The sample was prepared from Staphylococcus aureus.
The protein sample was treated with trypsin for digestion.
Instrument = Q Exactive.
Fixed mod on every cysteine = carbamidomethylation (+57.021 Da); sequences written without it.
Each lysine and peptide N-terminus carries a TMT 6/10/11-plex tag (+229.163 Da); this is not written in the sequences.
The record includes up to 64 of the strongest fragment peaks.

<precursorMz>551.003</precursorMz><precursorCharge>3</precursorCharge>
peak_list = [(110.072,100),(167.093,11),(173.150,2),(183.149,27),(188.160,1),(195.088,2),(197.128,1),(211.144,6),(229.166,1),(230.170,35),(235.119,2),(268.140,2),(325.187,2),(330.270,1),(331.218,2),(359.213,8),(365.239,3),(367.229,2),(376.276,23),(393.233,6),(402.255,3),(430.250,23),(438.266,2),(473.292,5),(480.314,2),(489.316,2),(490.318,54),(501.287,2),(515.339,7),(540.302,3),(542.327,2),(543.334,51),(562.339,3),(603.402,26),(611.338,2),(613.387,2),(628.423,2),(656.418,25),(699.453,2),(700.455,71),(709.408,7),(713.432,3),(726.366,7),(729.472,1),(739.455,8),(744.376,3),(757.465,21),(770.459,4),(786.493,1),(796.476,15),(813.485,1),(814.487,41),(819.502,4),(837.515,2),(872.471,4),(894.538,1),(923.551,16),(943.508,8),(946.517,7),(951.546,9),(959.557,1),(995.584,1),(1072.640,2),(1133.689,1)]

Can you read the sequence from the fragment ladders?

Converting the precursor at m/z 551.003 (3+) to neutral mass gives 1649.987 Da.

y series, C-terminal end first, starting from the mass of water plus a proton (19.018):
y1 376.276: +357.258 = K(+229.16)
y2 490.318: +114.042 = N
y3 603.402: +113.084 = L/I
y4 700.455: +97.053 = P
y5 837.515: +137.060 = H
y6 894.538: +57.023 = G
y7 995.584: +101.046 = T
The gap from the last y ion to the whole peptide (MH+) is 655.41, which corresponds to an unassigned stretch

b ladder, starting at 1.007 for a proton, read from the N-terminus:
b1 359.213: +358.206 = E with the terminal +229.16
b2 430.250: +71.037 = A
b3 543.334: +113.084 = L/I
b4 656.418: +113.084 = L/I
b5 757.465: +101.047 = T
b6 814.487: +57.022 = G
b7 951.546: +137.059 = H

The peptide in the match is EAIITGHPINK, at 1649.987 Da by calculation. The ladders do not distinguish L from I.

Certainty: 99%
Fragment matches: 376.28 [y1+ +K], 490.32 [y2+ +N], 603.40 [y3+ +I], 700.46 [y4+ +P], 837.52 [y5+ +H], 894.54 [y6+ +G], 995.58 [y7+ +T], 359.21 [b1+ +E], 430.25 [b2+ +A], 543.33 [b3+ +I], 656.42 [b4+ +I], 757.47 [b5+ +T], 814.49 [b6+ +G], 951.55 [b7+ +H], 473.29 [y2-NH3+], 739.46 [b5-H2O+], 796.48 [b6-H2O+], 331.22 [a1+], 402.26 [a2+], 515.34 [a3+], 628.42 [a4+], 729.47 [a5+], 786.49 [a6+], 923.55 [a7+], 167.09 [internal GH-CO], 183.15 [internal PI-CO], 195.09 [internal GH], 211.14 [internal PI], 235.12 [internal HP], 325.19 [internal PIN], 110.07 [H immonium], 230.17 [intact tag]